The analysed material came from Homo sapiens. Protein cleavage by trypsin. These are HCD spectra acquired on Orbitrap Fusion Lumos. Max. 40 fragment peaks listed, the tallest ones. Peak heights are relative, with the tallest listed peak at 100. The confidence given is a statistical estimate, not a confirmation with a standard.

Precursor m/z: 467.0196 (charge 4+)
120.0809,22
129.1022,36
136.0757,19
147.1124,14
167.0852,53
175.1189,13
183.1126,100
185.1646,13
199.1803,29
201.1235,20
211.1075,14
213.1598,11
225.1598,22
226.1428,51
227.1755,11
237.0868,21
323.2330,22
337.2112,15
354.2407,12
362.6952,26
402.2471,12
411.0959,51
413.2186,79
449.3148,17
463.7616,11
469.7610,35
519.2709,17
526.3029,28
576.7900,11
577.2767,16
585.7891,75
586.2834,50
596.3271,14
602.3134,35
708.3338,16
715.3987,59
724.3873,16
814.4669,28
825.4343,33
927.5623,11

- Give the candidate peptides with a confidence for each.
  KSVTGEIVLITGAGHGIGR
Assignment confidence: 99%

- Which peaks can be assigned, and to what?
  y9 2+ (413.2186); b7 (715.3987); y10 2+ (469.7610); b6 (602.3134); y9 (825.4343); b8 (814.4669); y11 2+ (526.3029); y8 2+ (362.6952); y8 (724.3873); y6 (596.3271); y1 (175.1189); y4 (402.2471); b9 (927.5623)

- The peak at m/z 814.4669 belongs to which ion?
  The ion observed at m/z 814.4669 is b8. It represents the first 8 residues (KSVTGEIV), charge 1+.

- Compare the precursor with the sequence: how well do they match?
  That is an error of -2.0 ppm, since the calculated m/z is 467.0205.

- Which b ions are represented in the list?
  b6, b7, b8 and b9.

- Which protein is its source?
  Estradiol 17-beta-dehydrogenase 11 (HSD17B11, Q8NBQ5), residues 32 to 50.